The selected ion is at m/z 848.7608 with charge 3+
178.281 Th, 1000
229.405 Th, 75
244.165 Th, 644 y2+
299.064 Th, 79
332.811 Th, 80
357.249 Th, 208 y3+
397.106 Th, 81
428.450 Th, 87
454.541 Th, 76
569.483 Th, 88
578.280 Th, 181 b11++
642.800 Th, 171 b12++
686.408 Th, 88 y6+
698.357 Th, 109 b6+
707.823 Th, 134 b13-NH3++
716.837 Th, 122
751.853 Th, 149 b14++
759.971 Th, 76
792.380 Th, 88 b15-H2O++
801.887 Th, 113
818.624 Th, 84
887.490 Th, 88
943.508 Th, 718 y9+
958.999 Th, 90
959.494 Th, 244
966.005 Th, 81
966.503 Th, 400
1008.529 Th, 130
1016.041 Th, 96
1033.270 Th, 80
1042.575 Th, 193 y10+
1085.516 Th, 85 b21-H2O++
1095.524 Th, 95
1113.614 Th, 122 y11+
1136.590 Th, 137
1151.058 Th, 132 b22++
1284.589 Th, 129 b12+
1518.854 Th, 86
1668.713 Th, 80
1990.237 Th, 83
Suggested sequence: RNAELNGNTNAEFAVGEAETVIPK (90%)
Modifications: none | Matched intensity: 46% | Cleavages seen: 9 of 23 | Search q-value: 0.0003 | Taxon: Bacillus subtilis | Order not shown by the fragments: R1-N6, G7-A11, G16-A18, E19-V21, P23-K24

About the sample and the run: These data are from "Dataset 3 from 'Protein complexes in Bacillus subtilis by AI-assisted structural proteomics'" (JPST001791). The origin of the sample is Bacillus subtilis subsp. subtilis str. 168. Sample details: strain: 168; material: cells, soluble proteome; treatment: in-cell crosslinking with DSSO; extract: crosslinked peptides enriched by cation exchange and size exclusion chromatography. Enzyme used for proteolysis: trypsin. The measurements were made on Orbitrap Fusion Lumos.